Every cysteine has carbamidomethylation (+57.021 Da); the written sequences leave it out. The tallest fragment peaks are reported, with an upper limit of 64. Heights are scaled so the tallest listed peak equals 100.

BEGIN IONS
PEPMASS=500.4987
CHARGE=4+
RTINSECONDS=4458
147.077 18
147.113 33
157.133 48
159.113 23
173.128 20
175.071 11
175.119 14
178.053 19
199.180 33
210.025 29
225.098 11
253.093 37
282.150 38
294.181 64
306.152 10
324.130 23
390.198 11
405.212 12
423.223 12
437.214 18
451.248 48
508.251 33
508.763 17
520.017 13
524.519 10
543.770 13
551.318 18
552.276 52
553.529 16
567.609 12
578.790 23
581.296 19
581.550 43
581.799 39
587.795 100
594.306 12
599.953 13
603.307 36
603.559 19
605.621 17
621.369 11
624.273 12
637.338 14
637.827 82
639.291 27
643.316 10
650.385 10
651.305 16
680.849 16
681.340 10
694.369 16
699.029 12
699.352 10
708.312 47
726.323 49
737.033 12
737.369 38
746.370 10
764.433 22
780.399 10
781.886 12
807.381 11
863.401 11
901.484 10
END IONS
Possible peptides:
#1 ALDHAMSVASDHNVKEFK (confidence 99%)
Modified residues: none | Formula: C86H135N25O28S
Marked peaks: 147.113: y1; 157.133: a2; 225.098: int DH-CO; 253.093: int DH; 294.181: y2; 324.130: int DHA; 405.212: y3-H2O; 423.223: y3; 437.214: b4; 451.248: y7(2+); 508.251: b5; 508.763: y8(2+); 543.770: y9-NH3(2+); 551.318: y4; 552.276: y9(2+); 578.790: y10-H2O(2+); 587.795: y10(2+); 605.621: y16(3+); 639.291: b6; 643.316: y17(3+); 650.385: y5; 680.849: y12(2+); 708.312: b7-H2O; 726.323: b7; 746.370: y13(2+); 764.433: y6; 781.886: y14(2+); 807.381: b8-H2O; 901.484: y7

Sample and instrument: The study covers Homo sapiens and Mus musculus. The peptides result from digestion with trypsin. Instrument for these spectra: Q Exactive.